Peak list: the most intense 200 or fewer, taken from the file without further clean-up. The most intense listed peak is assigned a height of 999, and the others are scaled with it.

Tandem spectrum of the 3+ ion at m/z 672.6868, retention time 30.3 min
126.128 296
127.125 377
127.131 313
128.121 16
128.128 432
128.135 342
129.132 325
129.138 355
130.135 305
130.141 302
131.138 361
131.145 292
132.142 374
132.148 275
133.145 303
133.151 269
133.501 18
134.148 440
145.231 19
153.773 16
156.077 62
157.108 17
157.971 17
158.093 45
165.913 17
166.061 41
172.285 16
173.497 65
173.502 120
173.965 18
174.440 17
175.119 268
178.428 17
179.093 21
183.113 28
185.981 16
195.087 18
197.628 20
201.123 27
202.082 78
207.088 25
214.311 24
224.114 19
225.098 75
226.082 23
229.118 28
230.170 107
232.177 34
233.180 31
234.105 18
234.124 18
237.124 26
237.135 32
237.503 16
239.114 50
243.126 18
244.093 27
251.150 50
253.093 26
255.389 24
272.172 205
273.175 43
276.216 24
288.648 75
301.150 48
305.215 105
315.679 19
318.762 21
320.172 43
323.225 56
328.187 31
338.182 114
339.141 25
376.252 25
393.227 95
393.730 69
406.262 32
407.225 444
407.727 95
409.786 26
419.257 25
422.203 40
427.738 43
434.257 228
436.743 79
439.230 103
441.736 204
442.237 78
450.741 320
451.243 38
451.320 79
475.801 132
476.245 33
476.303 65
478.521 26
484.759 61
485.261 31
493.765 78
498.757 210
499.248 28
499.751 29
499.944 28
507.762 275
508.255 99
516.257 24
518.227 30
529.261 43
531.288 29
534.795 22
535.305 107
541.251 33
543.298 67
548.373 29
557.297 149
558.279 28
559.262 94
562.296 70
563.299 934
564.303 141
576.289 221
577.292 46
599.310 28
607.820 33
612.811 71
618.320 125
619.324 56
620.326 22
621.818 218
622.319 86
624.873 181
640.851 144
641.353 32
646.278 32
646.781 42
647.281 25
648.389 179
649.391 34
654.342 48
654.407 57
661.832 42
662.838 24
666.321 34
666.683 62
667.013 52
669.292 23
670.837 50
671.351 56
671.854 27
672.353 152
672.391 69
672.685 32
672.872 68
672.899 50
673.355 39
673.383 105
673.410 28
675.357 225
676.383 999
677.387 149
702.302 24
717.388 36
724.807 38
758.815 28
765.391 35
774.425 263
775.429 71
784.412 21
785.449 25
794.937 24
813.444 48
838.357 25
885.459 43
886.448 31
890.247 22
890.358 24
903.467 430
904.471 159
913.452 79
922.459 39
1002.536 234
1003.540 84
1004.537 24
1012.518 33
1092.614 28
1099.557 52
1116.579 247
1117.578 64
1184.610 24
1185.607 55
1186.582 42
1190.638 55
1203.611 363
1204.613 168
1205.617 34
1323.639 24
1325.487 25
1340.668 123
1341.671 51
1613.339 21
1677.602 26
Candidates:
1) [TMTpro]-EEIHSNVEVVHTYR [0.99]
Molecular formula: C82[13C]7H139N23[15N]2O28; Monoisotopic mass: 2015.0397 Da; Mass error: -0.6 ppm; Share of listed intensity explained: 76%; Cleavages seen: 13 of 13; Observed mass: 2015.039 Da
Peak annotations: 126.128 (reporter ion) | 127.125 (reporter ion) | 127.131 (reporter ion) | 128.128 (reporter ion) | 128.135 (reporter ion) | 129.132 (reporter ion) | 129.138 (reporter ion) | 130.135 (reporter ion) | 130.141 (reporter ion) | 131.138 (reporter ion) | 131.145 (reporter ion) | 132.142 (reporter ion) | 132.148 (reporter ion) | 133.145 (reporter ion) | 133.151 (reporter ion) | 134.148 (reporter ion) | 157.108 (y1-H2O) | 158.093 (y1-NH3) | 175.119 (y1) | 201.123 (int(VE-CO)) | 202.082 (int(SN)) | 207.088 (int(HS-H2O)) | 225.098 (int(HS)) | 229.118 (int(VE)) | 237.135 (int(VH)) | 239.114 (int(HT)) | 251.150 (int(IH)) | 288.648 (y4++) | 301.150 (int(SNV)) | 305.215 (cleaved tag) | 320.172 (y2-H2O) | 328.187 (int(VEV)) | 338.182 (y2) | 339.141 (int(HSN)) | 406.262 (a1) | 407.225 (b4++) | 407.727 (b4++ isotope) | 422.203 (y3-NH3) | 434.257 (b1) | 439.230 (y3) | 441.736 (b5-H2O++) | 442.237 (b5-H2O++ isotope) | 450.741 (b5++) | 451.243 (b5++ isotope) | 498.757 (b6-H2O++) | 499.248 (b6-NH3++) | 499.751 (b6-NH3++ isotope) | 507.762 (b6++) | 535.305 (a2) | 557.297 (b7++) | 558.279 (y4-H2O) | 559.262 (y4-NH3) | 563.299 (b2) | 564.303 (b2 isotope) | 576.289 (y4) | 577.292 (y4 isotope) | 612.811 (b8-H2O++) | 621.818 (b8++) | 622.319 (b8++ isotope) | 648.389 (a3) | 649.391 (a3 isotope) | 661.832 (y11-H2O++) | 666.683 (p-H2O+++) | 667.013 (p-H2O+++ isotope) | 670.837 (y11++) | 672.685 (p+++) | 675.357 (y5) | 676.383 (b3) | 677.387 (b3 isotope) | 774.425 (y6) | 775.429 (y6 isotope) | 785.449 (a4) | 813.444 (b4) | 885.459 (y7-H2O) | 886.448 (y7-NH3) | 903.467 (y7) | 904.471 (y7 isotope) | 1002.536 (y8) | 1003.540 (y8 isotope) | 1004.537 (y8 2nd isotope) | 1099.557 (y9-NH3) | 1116.579 (y9) | 1117.578 (y9 isotope) | 1185.607 (y10-H2O) | 1186.582 (y10-NH3) | 1203.611 (y10) | 1204.613 (y10 isotope) | 1205.617 (y10 2nd isotope) | 1323.639 (y11-NH3) | 1340.668 (y11) | 1341.671 (y11 isotope)

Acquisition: The sample analysed here came from Rattus norvegicus. Sample details: material: whole brain. The peptides result from digestion with trypsin. Fragmentation: HCD; instrument: Orbitrap Fusion.